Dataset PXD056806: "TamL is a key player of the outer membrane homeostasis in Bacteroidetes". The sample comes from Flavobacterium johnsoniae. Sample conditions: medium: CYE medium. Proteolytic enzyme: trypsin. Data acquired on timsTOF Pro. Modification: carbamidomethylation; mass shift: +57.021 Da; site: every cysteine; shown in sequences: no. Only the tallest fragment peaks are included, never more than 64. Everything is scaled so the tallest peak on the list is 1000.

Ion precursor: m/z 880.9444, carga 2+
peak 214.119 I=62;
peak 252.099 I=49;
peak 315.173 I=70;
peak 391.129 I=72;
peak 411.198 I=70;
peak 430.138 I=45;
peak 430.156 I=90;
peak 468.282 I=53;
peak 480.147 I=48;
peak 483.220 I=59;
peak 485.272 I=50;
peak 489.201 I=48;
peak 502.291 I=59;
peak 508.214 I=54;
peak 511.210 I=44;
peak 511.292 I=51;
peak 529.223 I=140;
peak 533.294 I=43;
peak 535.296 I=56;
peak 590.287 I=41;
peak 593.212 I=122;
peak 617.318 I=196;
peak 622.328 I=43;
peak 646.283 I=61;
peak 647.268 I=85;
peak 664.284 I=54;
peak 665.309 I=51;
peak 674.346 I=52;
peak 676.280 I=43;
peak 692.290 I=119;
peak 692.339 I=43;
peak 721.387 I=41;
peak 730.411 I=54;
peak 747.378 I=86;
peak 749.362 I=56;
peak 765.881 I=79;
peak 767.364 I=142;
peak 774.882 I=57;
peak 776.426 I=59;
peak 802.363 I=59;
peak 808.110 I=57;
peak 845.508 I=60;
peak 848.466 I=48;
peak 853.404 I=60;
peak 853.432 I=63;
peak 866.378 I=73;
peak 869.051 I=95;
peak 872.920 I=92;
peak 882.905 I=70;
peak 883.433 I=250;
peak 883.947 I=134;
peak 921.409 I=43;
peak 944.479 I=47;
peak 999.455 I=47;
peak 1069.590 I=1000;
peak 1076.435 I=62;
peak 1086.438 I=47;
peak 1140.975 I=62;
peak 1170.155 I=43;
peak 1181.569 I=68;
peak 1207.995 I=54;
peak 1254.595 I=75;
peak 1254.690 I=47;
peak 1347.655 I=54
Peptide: VNAEDYPEILDQNIK
Reliability: 99%
Molecular formula: C77H121N19O28
Calculated mass: 1759.8628 Da
Intensity explained: 38%
Cleavages seen: 7 of 14
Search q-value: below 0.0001
Organism: Flavobacterium johnsoniae
Neutral mass: 1759.874 Da
Order not shown by the fragments: V1-N2, A3-E4, P7-I9, Q12-K15
Assignments: 502.291 y4, 617.318 y5, 730.411 y6, 1069.590 y9, 535.296 y9^2+, 1347.655 y11, 674.346 y11^2+, 214.119 b2, 529.223 b5, 692.290 b6, 485.272 y4-17, 765.881 y13-17^2+, 511.210 b5-18, 430.156 int NAED